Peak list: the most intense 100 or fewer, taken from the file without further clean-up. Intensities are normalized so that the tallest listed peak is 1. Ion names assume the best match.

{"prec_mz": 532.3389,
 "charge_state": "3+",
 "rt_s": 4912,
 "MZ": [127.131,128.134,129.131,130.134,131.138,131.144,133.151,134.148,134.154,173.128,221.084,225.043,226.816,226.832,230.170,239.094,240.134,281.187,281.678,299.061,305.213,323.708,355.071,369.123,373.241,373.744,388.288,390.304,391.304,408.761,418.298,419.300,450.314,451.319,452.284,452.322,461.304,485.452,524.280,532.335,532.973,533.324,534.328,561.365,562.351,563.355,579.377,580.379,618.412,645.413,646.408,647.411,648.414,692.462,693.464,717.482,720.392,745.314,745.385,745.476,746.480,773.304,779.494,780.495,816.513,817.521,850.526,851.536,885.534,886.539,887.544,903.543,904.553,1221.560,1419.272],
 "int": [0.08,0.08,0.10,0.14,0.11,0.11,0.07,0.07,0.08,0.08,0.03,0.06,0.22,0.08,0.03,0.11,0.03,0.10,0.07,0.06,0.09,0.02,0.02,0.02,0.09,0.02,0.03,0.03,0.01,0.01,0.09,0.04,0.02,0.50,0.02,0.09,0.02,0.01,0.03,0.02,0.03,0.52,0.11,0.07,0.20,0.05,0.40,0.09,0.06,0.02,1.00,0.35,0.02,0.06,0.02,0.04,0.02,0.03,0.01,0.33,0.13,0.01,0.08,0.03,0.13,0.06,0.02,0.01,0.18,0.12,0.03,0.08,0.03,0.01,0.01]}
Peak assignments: 451.319 [y1 +K[+304.2071]], 579.377 [y2 +Q], 692.462 [y3 +L], 779.494 [y4 +S], 850.526 [y5 +A], 418.298 [b1 +[+304.2071]-L], 646.408 [b3 +DL], 745.476 [b4 +V], 816.513 [b5 +A], 903.543 [b6 +S], 561.365 [y2-H2O], 562.351 [y2-NH3], 281.678 [y2-NH3++], 885.534 [b6-H2O], 390.304 [a1], 618.412 [a3], 717.482 [a4], 532.335 [parent+++], 305.213 [tag ion], 127.131 [reporter ion], 128.134 [reporter ion], 129.131 [reporter ion], 130.134 [reporter ion], 131.138 [reporter ion], 131.144 [reporter ion], 133.151 [reporter ion], 134.148 [reporter ion], 134.154 [reporter ion], 391.304 [a1 M+1], 419.300 [b1 M+1], 452.322 [y1 M+1], 563.355 [y2-NH3 M+1], 580.379 [y2 M+1], 647.411 [b3 M+1], 648.414 [b3 M+2], 693.464 [y3 M+1], 746.480 [b4 M+1], 780.495 [y4 M+1], 817.521 [b5 M+1], 851.536 [y5 M+1], 886.539 [b6-H2O M+1], 887.544 [b6-H2O M+2], 904.553 [b6 M+1]
Sequence: [+304.2071]-LDLVASLQK[+304.2071] - 99%
Elemental formula: C60[13C]14H129N13[15N]4O20 | Precursor error: -0.1 ppm | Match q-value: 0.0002 | Protein: Thiamine-monophosphate kinase (thiL, Q6MP56) | Position in protein: 195-203 | Taxon: Bdellovibrio bacteriovorus | Residues whose order the peaks leave open: D2-L3

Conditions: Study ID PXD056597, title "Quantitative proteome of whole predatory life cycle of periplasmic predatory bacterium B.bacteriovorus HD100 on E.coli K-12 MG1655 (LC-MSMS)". Organism: Bdellovibrio bacteriovorus HD100. Digestion: trypsin. Acquisition instrument: Orbitrap Fusion Lumos.